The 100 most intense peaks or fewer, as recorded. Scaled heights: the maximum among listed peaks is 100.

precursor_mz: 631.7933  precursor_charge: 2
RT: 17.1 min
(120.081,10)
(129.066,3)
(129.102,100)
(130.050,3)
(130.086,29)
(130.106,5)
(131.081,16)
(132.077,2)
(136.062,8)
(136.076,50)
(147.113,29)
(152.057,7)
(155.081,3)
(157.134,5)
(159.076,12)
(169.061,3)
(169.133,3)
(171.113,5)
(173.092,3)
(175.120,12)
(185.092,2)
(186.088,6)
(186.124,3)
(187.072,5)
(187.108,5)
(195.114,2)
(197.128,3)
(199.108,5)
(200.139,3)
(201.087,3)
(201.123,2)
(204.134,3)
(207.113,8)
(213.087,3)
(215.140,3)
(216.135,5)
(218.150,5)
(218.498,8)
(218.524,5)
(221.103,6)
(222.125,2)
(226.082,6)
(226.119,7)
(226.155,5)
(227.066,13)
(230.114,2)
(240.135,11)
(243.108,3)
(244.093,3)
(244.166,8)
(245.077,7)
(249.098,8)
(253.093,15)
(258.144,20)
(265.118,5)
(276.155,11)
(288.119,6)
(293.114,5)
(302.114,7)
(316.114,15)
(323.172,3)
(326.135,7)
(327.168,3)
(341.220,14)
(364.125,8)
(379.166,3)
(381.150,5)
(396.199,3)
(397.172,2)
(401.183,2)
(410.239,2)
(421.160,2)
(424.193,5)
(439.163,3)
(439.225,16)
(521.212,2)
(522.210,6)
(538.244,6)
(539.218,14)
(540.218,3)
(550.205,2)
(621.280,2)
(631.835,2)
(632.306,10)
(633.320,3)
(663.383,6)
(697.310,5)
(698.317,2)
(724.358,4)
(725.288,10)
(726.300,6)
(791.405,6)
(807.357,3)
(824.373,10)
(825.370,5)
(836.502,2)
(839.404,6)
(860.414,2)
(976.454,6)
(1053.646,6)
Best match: SAQHDWVYEK - 0.99
PTMs: none
Formula: C57H79N15O18
Calculated monoisotopic mass: 1261.5728 Da
Share of listed intensity explained: 50%
Cleavages seen: 8 of 9
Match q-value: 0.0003
Source protein: Nucleoside diphosphate kinase (AA0117_g2550, A0A177DRK5)
Precursor neutral mass: 1261.572 Da
Peak assignments:
147.113  y(1)
276.155  y(2)
439.225  y(3)
724.358  y(5)
839.404  y(6)
976.454  y(7)
159.076  b(2)
424.193  b(4)
539.218  b(5)
725.288  b(6)
824.373  b(7)
129.102  y(1)-18
130.086  y(1)-17
258.144  y(2)-18
521.212  b(5)-18
807.357  b(7)-17
131.081  a(2)
396.199  a(4)
697.310  a(6)
381.150  internal-QHD
401.183  internal-DWV
538.244  internal-HDWV
136.076  immonium Y
130.106  y(1)-18+i
540.218  b(5)+i
698.317  a(6)+i
825.370  b(7)+i

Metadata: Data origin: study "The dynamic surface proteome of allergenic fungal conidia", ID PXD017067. Sample conditions: organism: Alternaria alternata; material: resting conidia. Digestion enzyme: trypsin. The measurements were made on Q Exactive.